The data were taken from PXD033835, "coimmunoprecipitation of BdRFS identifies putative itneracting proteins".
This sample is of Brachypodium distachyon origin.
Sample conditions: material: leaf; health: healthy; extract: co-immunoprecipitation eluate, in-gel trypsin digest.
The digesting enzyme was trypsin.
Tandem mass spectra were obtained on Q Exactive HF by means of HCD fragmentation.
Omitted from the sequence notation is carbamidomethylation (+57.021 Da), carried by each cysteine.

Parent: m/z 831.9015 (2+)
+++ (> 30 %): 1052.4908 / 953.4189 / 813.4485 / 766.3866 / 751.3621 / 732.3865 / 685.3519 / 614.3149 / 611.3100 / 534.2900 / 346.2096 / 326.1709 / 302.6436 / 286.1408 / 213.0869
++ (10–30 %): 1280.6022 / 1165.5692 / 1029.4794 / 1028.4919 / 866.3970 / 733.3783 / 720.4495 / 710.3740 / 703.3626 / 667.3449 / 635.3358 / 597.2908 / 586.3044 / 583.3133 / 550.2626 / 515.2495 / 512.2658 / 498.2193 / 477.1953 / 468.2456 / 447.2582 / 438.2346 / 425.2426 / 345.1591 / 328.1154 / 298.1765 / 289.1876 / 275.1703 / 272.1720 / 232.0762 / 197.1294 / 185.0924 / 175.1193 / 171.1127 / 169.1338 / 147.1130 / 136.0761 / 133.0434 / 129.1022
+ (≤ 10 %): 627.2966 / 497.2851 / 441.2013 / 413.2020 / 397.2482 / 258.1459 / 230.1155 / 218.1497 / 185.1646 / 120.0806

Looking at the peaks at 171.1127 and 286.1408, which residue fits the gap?
That is a gap of 115.0281, so it matches aspartate (D) (residue mass 115.0269).

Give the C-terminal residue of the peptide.
Lysine (K)

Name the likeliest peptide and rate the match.
LGDPDIVSDPSEYQK 99%

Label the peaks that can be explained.
751.3621 -> y6, 326.1709 -> internal PDI, 953.4189 -> y8, 1052.4908 -> y9, 286.1408 -> b3, 611.3100 -> b6, 129.1022 -> y1-H2O, 438.2346 -> y3, 328.1154 -> internal DPD, 498.2193 -> b5, 147.1130 -> y1, 171.1127 -> b2, 866.3970 -> y7, 425.2426 -> internal PDIV, 710.3740 -> b7, 583.3133 -> a6, 275.1703 -> y2, 1165.5692 -> y10, 1280.6022 -> y11, 477.1953 -> internal PSEY, 136.0761 -> immonium Y, 627.2966 -> internal PDIVSD, 258.1459 -> a3, 441.2013 -> internal DPDI